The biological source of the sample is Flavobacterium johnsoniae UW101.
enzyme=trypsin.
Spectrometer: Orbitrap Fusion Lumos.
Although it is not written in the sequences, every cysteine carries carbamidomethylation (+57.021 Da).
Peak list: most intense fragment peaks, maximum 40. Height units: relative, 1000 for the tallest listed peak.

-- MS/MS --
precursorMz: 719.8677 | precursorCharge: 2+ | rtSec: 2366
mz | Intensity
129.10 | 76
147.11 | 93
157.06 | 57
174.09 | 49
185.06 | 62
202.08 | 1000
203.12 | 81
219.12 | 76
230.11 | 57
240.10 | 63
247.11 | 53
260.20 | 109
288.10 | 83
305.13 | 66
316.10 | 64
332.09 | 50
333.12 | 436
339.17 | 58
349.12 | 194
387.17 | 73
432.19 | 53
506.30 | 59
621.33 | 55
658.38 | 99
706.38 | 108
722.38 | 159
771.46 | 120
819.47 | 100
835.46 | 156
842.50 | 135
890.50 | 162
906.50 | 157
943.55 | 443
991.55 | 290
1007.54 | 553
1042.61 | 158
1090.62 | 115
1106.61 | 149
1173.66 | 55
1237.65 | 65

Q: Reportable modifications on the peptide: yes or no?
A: Yes - oxidation on M10.

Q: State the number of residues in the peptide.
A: It contains 13 residues.

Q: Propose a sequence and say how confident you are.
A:
1. SNMVTALTDM[Oxidation]VIK (99%)

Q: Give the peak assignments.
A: 129.10 = y1-H2O, 147.11 = y1, 174.09 = a2, 185.06 = b2-NH3, 202.08 = b2, 219.12 = int. M[Oxidation]V-CO, 247.11 = int. M[Oxidation]V, 260.20 = y2, 305.13 = a3, 316.10 = b3-NH3, 333.12 = b3, 432.19 = b4, 506.30 = y4, 621.33 = y5, 658.38 = y6-CH4SO, 722.38 = y6, 771.46 = y7-CH4SO, 835.46 = y7, 842.50 = y8-CH4SO, 906.50 = y8, 943.55 = y9-CH4SO, 1007.54 = y9, 1042.61 = y10-CH4SO, 1106.61 = y10, 1173.66 = y11-CH4SO, 1237.65 = y11